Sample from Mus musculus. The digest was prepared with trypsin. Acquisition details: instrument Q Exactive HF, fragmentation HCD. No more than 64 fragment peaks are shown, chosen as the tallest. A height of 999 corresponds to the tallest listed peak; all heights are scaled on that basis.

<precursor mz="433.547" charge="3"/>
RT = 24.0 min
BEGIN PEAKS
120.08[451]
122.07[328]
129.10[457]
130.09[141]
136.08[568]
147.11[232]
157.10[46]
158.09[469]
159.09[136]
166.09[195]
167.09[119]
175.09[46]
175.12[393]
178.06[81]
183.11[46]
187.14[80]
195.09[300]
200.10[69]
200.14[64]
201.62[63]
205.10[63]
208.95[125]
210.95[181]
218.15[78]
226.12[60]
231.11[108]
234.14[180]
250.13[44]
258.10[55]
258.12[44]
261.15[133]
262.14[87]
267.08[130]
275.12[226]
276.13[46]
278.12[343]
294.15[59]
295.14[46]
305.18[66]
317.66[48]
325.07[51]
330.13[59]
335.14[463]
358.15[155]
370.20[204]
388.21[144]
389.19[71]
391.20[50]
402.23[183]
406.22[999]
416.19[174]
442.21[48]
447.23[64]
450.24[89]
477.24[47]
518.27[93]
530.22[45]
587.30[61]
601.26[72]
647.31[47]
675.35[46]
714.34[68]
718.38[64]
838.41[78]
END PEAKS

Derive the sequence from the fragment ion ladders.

Precursor record: m/z 433.547 | charge 3+ | neutral mass 1297.619 Da.

From a start of water plus a proton (19.018), the y ions read from the C-terminal end:
y1 147.11: +128.09 = K
y2 261.15: +114.04 = N
y3 447.23: +186.08 = W
y4 518.27: +71.04 = A
y5 647.31: +129.04 = E
Delta mass, final y ion to intact peptide (MH+): 651.32 = a gap of unknown composition

b series (read from the N-terminus; start 1.007, a proton):
b2 275.12: +274.11 = maybe H + H
b3 388.21: +113.09 = L/I

Given the precursor mass, the b ion at 388.21 and the y ion at 647.31 break bonds that are 264.11 apart: a gap, perhaps T + Y

From these steps alone: [274.11 Da]L[264.11 Da]EAWNK. L is written for L/I.

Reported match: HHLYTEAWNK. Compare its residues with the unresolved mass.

HH accounts for the 274.11 gap (calc. 274.118).
YT accounts for the 264.11 gap (calc. 264.111).
Calculated mass 1297.620 Da; observed 1297.619 Da.

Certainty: almost certain, 99%
Peak assignments: 147.11 is y1 +K; 261.15 is y2 +N; 447.23 is y3 +W; 518.27 is y4 +A; 647.31 is y5 +E; 275.12 is b2 +HH; 388.21 is b3 +L; 129.10 is y1-H2O; 130.09 is y1-NH3; 370.20 is b3-H2O; 317.66 is b5-H2O^2; 136.08 is imm(Y); 159.09 is imm(W)